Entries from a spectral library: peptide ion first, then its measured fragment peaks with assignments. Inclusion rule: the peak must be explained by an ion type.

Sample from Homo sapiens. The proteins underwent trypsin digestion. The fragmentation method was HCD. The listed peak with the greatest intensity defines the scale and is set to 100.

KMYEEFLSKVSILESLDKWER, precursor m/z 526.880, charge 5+
120.081 97 [imm(F)]
136.076 9 [imm(Y)]
173.129 24 [LS-CO internal]
175.119 24 [y1]
201.123 14 [LS internal]
215.139 10 [LE-CO internal]
216.134 24 [SK internal]
243.134 10 [LE internal]
293.113 9 [YE internal]
309.671 15 [y4++]
315.203 10 [SKV internal]
367.183 17 [y5++]
392.539 9 [y9+++]
423.205 11 [b3]
423.727 21 [y6++]
428.286 13 [LSKV internal]
467.243 100 [y7++]
490.241 39 [y3]
522.759 66 [y8-H2O++]
531.764 71 [y8++]
534.239 10 [b4-H2O]
552.248 29 [b4]
563.976 33 [y14+++]
588.305 63 [y9++]
601.671 55 [y15+++]
618.336 29 [y4]
650.693 27 [y16+++]
651.029 36 [y16+++ 13C]
662.832 15 [b11-H2O++]
671.836 16 [b11++]
672.339 18 [b11++ 13C]
681.290 57 [b5]
688.364 48 [y11++]
719.376 12 [b12-H2O++]
733.362 41 [y5]
737.897 56 [y12++]
801.943 10 [y13++]
828.354 28 [b6]
845.461 17 [y14++]
933.477 26 [y7]
941.440 16 [b7]
1028.479 11 [b8]
1029.478 11 [b8 13C]
1062.529 13 [y8]
Estimated confidence: strong, 90%

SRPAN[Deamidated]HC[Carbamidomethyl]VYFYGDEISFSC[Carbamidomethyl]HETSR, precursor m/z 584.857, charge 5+
102.055 19 [imm(E)]
110.072 22 [imm(H)]
120.081 59 [imm(F)]
133.043 9 [imm(C(cam))]
136.076 100 [imm(Y)]
173.056 8 [GD internal]
173.129 10 [IS-CO internal]
175.119 16 [y1]
201.123 10 [IS internal]
207.113 39 [SF-CO internal]
227.115 7 [b2-NH3]
235.108 11 [SF internal]
245.076 10 [DE internal]
302.098 6 [GDE internal]
315.153 10 [y5++]
336.120 7 [YGD internal]
363.199 13 [y3]
395.166 7 [y6++]
412.677 35 [b7++]
438.686 21 [y7++]
462.211 43 [b8++]
492.242 21 [y4]
512.219 17 [y8++]
527.258 18 [b5]
543.744 41 [b9++]
555.735 48 [y9++]
612.278 12 [y10++]
617.278 23 [b10++]
629.301 28 [y5]
664.315 15 [b6]
667.789 7 [y11-H2O++]
784.833 12 [b13++]
789.328 15 [y6]
876.361 38 [y7]
923.412 12 [b8]
1023.422 8 [y8]
1086.476 8 [b9]
1110.465 14 [y9]
Estimated confidence: very strong, 99%

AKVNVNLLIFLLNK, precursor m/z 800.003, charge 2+
120.081 22 [imm(F)]
129.102 100 [y1-H2O]
147.113 14 [y1]
183.113 5 [b2-NH3]
186.124 6 [VN-CO internal]
200.140 65 [b2]
214.119 13 [VN internal]
228.135 7 [NL internal]
244.131 11 [y2-NH3]
261.156 46 [y2]
271.214 5 [a3]
281.197 11 [b3-H2O]
299.208 26 [b3]
313.188 5 [VNV internal]
341.220 10 [NLL internal]
357.216 5 [y3-NH3]
374.241 28 [y3]
396.223 12 [b4-NH3]
413.251 15 [b4]
483.315 6 [b9++]
487.324 20 [y4]
495.297 5 [b5-NH3]
512.319 14 [b5]
634.392 25 [y5]
739.442 14 [b7]
747.480 19 [y6]
764.494 9 [y13++]
852.532 19 [b8]
860.563 14 [y7]
965.617 24 [b9]
1087.686 33 [y9]
1112.681 19 [b10]
1186.760 18 [y10]
1225.771 15 [b11]
1300.799 32 [y11]
1399.860 27 [y12]
Estimated confidence: very strong, 99%

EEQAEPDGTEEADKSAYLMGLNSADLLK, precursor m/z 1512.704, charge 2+
147.113 13 [y1]
201.087 9 [AE internal]
241.081 13 [b2-H2O]
260.197 25 [y2]
311.136 15 [EQA-H2O internal]
329.146 17 [EQA internal]
369.140 100 [b3-H2O]
373.281 29 [y3]
387.150 36 [b3]
440.178 29 [b4-H2O]
458.189 25 [b4]
488.310 21 [y4]
587.235 16 [b5]
629.241 10 [PDGTEE internal]
646.379 18 [y6]
760.423 19 [y7]
873.510 9 [y8]
930.525 44 [y9]
1061.577 23 [y10]
1174.650 33 [y11]
1219.589 60 [y23++]
1337.722 15 [y12]
1374.655 9 [y26-H2O++]
1408.764 24 [y13]
1495.797 31 [y14]
1503.713 15 [prec-H2O++]
1623.904 27 [y15]
1738.929 21 [y16]
1809.967 15 [y17]
Estimated confidence: very strong, 99%